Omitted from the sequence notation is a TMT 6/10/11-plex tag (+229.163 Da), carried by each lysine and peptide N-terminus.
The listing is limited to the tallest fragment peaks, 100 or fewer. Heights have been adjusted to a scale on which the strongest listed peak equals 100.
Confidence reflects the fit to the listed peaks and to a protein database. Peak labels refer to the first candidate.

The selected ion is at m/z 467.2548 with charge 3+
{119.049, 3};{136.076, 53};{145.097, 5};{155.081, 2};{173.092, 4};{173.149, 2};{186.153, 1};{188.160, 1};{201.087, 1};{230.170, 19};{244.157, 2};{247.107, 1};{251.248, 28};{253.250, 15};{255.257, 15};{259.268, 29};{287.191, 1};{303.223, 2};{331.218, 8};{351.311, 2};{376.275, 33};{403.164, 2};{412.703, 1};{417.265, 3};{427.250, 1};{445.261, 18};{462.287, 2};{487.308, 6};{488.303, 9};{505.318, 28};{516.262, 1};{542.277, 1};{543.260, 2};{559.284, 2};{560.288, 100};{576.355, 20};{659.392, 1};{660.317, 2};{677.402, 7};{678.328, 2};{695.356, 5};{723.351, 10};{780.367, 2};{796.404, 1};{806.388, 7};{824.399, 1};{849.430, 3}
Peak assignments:
376.275 → y1+ +K
505.318 → y2+ +E
576.355 → y3+ +A
677.402 → y4+ +T
331.218 → b1+ +T
445.261 → b2+ +N
560.288 → b3+ +D
723.351 → b4+ +Y
824.399 → b5+ +T
487.308 → y2-H2O+
244.157 → y2-H2O++
659.392 → y4-H2O+
427.250 → b2-H2O+
542.277 → b3-H2O+
543.260 → b3-NH3+
806.388 → b5-H2O+
303.223 → a1+
417.265 → a2+
695.356 → a4+
796.404 → a5+
145.097 → internal-TA-CO
155.081 → internal-TA-H2O
173.092 → internal-TA
201.087 → internal-AE
136.076 → Y immonium
230.170 → whole tag
Suggested sequence: TNDYTAEK (0.99)
Chemical formula: C55[13C]8H100N12[15N]2O21 | Calculated monoisotopic mass: 1398.7397 Da | Precursor mass error: +2.1 ppm | Intensity explained: 73% | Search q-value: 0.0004 | Protein match: Uncharacterized protein (KIW84_040763, A0A9D5AKI1) | Neutral mass: 1398.743 Da | Order taken from the database: none

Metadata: Organism of origin: Lathyrus oleraceus subsp. oleraceus. Conditions of this sample: material: seed protein isolate. Proteins were cut into peptides with trypsin. Instrument | Q Exactive.